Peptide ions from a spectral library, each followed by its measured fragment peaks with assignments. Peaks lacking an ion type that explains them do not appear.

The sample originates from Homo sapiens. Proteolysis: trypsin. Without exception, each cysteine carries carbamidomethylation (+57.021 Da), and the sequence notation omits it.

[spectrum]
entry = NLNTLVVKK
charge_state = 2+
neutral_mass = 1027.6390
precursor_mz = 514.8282
72.082:9 <imm. V>
84.081:28 <imm. K-17>
86.097:42 <imm. L/I>
87.056:19 <a1>
129.102:61 <y1-18>
130.086:12 <y1-17>
147.113:32 <y1>
200.139:100 <a2>
228.134:30 <b2>
275.209:14 <y2>
374.277:8 <y3>
428.251:9 <internal NTLV>
687.477:10 <y6>
801.522:45 <y7>
ID confidence: very high